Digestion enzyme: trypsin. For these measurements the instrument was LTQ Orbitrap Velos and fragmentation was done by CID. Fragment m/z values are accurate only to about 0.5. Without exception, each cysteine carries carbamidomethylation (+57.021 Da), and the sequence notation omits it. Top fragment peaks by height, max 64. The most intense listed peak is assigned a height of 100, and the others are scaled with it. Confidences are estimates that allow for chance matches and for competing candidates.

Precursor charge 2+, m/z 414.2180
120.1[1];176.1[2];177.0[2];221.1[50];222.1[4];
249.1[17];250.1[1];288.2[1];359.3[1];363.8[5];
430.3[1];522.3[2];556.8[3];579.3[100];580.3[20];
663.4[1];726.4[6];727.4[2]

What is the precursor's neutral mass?
Neutral mass: 826.421 Da; formula: (m/z − 1.00728) × 2.

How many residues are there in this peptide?
7 amino acid residues.

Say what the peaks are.
579.3	y5
221.1	a2
580.3	y5 13C
249.1	b2
726.4	y6
363.8	y6^2
727.4	y6 13C
120.1	Imm-F

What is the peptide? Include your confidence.
1) TFGDFLK (prob. 0.99)

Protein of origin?
Protein p97 cilium adhesin (P97, Q601L9, Mesomycoplasma hyopneumoniae), residues 745 to 751.